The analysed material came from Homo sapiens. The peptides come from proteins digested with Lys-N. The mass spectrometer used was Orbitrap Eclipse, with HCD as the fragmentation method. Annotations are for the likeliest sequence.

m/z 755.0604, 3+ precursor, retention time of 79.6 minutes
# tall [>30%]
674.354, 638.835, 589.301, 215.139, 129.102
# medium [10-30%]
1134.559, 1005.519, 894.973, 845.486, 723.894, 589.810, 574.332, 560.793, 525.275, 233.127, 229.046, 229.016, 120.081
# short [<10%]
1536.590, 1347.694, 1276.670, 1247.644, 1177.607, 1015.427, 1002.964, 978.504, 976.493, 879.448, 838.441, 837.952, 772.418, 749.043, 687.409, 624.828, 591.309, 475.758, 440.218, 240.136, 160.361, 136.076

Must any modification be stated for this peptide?
None.

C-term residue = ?
Residue: valine (V).

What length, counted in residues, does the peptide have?
23 residues.

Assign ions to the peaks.
215.139 is y2+, 589.301 is y5+, 879.448 is b9+, 440.218 is b9++, 978.504 is b10+, 525.275 is b11++, 560.793 is b12++, 1177.607 is b13+, 1276.670 is b14+, 638.835 is b14++, 1347.694 is b15+, 674.354 is b15++, 723.894 is b16++, 837.952 is b18++, 894.973 is b19++, 136.076 is Imm-Y

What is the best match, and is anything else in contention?
KAIEHADGGVAAGVAVLDNPYPV (prob. 0.99)

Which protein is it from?
Glutathione synthetase (GSS, P48637), residues 452 to 474.

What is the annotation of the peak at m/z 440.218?
Identity of m/z 440.218: b9++ - the first 9 residues (KAIEHADGG), charge 2+.

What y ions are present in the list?
y2 and y5.